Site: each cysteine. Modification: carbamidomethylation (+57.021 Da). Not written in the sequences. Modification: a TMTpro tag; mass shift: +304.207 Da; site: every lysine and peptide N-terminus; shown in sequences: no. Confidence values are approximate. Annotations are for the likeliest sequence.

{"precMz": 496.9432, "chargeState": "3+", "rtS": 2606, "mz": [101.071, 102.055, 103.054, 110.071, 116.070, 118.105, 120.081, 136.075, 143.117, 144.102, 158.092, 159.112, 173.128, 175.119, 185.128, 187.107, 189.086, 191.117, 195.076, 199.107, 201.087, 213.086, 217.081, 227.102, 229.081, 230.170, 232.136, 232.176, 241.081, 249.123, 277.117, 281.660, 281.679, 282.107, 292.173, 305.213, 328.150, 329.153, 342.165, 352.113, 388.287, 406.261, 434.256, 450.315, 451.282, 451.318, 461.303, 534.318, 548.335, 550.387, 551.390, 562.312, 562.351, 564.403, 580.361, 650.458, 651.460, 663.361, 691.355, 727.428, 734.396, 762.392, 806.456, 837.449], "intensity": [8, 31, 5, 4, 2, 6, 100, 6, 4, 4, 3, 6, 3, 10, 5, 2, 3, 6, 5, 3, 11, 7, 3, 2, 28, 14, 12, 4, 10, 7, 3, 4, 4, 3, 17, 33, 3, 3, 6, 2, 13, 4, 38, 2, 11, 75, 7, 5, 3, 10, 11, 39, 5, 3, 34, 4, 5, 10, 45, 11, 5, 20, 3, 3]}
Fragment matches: 120.081 Imm-F; 451.318 y1; 691.355 b3; 562.312 b2; 434.256 b1; 580.361 y2; 305.213 intact tag; 102.055 Imm-E; 762.392 b4; 727.428 y3; 201.087 int(EA); 663.361 a3; 101.071 Imm-Q; 249.123 int(FE-CO); 562.351 y2-H2O; 734.396 a4; 534.318 a2; 406.261 a1; 281.679 y2-H2O++; 277.117 int(FE)
Peptide call: EQEAFEK - firm
Error: -2.6 ppm | Matched intensity: 65% | Bonds covered: 6 of 6 | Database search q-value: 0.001 | Stretches of unproven order: none

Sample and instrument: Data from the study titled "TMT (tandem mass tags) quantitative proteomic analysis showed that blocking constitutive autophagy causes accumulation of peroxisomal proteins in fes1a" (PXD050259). In terms of species, the sample is from Arabidopsis thaliana. Sample conditions: material: seedlings; medium: MS solid medium. The protease here was trypsin. The peptide ions were fragmented by HCD; the mass spectrometer was Q Exactive HF.